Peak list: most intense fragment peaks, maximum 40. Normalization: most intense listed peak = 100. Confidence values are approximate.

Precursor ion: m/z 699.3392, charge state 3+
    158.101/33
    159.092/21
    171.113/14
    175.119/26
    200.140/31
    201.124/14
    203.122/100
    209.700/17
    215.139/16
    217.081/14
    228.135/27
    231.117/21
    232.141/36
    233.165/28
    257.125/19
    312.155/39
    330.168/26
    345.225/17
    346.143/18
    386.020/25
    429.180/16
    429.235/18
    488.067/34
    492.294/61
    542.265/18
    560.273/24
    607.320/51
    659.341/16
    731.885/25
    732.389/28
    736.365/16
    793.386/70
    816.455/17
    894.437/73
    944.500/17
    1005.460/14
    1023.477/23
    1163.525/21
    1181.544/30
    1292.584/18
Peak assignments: y1 = 175.119, y2 = 232.141, y3 = 345.225, y4 = 492.294, y5 = 607.320, y6 = 736.365, y7 = 793.386, y8 = 894.437, y9 = 1023.477, y11 = 1181.544, b2 = 231.117, b3 = 346.143, b5 = 560.273, b6 = 659.341, y9-18 = 1005.460, y11-18 = 1163.525, y12-17 = 1292.584, b4-18 = 429.180, b5-18 = 542.265, a2 = 203.122, int LG = 171.113, int VQ-28 = 200.140, int TL = 215.139, int DT = 217.081, int VQ = 228.135, int QQ = 257.125, int DTL-18 = 312.155, int DTL = 330.168, int VDTL = 429.235
Proposed peptides:
1) MVDTLVQQGTETGEDFLGR (prob. 99%)
Formula: C88H142N24O33S | Calculated monoisotopic mass: 2094.9892 Da | Backbone bonds with an ion: 14 of 18 | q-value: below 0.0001 | Residues the ladder does not order: M1-V2, T4-L5, G9-T10

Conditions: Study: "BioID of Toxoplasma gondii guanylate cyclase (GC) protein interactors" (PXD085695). Species of origin: Toxoplasma gondii RH. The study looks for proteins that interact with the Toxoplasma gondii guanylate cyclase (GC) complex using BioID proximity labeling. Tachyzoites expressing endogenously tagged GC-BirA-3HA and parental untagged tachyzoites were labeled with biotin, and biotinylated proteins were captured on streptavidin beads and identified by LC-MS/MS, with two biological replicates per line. Conditions of this sample: strain: RH; material: tachyzoites (purified from human foreskin fibroblasts); treatment: biotin 160 µM; time: 18 h; medium: D10 medium on human foreskin fibroblasts; extract: streptavidin pull-down of biotinylated proteins, on-bead trypsin digest. Proteins were cut into peptides with trypsin. What were the spectra measured on? Q Exactive.